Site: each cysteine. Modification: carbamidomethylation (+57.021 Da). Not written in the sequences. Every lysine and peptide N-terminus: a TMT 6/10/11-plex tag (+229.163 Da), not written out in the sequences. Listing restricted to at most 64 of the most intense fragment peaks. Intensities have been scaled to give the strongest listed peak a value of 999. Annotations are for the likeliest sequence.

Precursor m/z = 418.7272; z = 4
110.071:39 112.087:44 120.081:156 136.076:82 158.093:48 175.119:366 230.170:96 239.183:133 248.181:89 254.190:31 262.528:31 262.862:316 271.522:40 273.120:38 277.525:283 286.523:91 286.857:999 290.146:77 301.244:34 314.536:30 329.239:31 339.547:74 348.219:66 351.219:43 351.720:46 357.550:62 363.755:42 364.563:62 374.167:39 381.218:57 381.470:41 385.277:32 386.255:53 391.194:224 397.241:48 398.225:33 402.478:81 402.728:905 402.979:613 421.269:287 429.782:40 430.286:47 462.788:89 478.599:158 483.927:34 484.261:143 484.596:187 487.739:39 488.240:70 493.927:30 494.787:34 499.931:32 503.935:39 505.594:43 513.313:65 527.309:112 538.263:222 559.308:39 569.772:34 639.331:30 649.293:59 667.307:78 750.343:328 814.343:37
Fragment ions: 112.09 R-17 immonium | 120.08 F immonium | 158.09 y1-17 | 175.12 y1 | 230.17 whole tag | 273.12 y2-17 | 286.86 b3^3+ | 290.15 y2 | 363.76 b2-17^2+ | 374.17 y3-17 | 391.19 y3 | 402.73 p-64^4+ | 402.98 p-64^4+ isotope | 421.27 b3-17^2+ | 429.78 b3^2+ | 494.79 b4-17^2+ | 499.93 b8^3+ | 538.26 y4 | 559.31 b5-17^2+ | 649.29 y5-18 | 667.31 y5 | 750.34 y6-64 | 814.34 y6
Best match: RKDM[Oxidation]EFTDR
Conf.: 0.99
Modifications: oxidation on M4 | Molecular formula: C65[13C]8H120N18[15N]2O22S | Monoisotopic mass: 1670.8816 Da | Mass error: -1.1 ppm | Matched intensity: 61% | Backbone bonds with an ion: 6 of 8 | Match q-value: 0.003 | Organism: Chaetomium thermophilum | Precursor neutral mass: 1670.880 Da | Order not shown by the fragments: R1-D3

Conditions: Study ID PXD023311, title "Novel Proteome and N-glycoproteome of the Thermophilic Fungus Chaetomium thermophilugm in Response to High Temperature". Source organism: Thermochaetoides thermophila. Sample conditions: strain: CGMCC 3.17990; material: mycelium; medium: CCM medium; time: 3 days growth; temperature: 30, 50 and 55 °C mixed in one TMT set; fraction: 15. Digestion protease: trypsin. The mass spectrometer used was Q Exactive Plus, with HCD as the fragmentation method.